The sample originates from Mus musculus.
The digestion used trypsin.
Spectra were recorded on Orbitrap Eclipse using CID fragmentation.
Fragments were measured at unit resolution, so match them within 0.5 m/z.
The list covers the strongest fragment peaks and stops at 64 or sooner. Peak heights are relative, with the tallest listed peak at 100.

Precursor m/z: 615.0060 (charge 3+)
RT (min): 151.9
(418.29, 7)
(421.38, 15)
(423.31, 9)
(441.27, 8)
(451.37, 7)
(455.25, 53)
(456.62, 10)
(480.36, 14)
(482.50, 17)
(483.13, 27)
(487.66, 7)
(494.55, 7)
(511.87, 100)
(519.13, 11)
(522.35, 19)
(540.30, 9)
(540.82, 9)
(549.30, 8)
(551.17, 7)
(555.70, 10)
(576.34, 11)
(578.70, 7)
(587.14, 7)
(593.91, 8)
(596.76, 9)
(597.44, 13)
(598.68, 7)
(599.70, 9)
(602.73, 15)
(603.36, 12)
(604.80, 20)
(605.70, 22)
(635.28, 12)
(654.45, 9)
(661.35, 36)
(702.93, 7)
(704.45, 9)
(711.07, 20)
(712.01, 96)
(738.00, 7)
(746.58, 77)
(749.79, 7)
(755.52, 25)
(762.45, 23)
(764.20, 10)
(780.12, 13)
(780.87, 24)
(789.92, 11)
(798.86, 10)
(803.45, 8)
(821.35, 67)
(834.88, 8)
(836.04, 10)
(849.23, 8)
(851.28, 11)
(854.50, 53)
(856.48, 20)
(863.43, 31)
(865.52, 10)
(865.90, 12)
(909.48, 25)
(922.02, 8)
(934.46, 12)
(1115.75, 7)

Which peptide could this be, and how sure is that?
[TMTpro]-LTVSGFLGELTSSEV - near certain, 99%

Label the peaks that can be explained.
b1 418.29; b6²⁺ 455.25; b7²⁺ 511.87; y5 522.35; b8²⁺ 540.30; b9²⁺ 604.80; y6 635.28; b10²⁺ 661.35; b11-H2O²⁺ 702.93; b11²⁺ 712.01; b12-H2O²⁺ 746.58; b12²⁺ 755.52; b5 762.45; b13-H2O²⁺ 789.92; b13²⁺ 798.86; y8 821.35; b14-H2O²⁺ 854.50; b14²⁺ 863.43; b6 909.48; y9 934.46

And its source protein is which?
S-arrestin (Sag, P20443), residues 334 to 348.

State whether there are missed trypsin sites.
Zero.

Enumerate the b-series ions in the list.
b1, b5, b6, b7, b8, b9, b10, b11, b12, b13 and b14.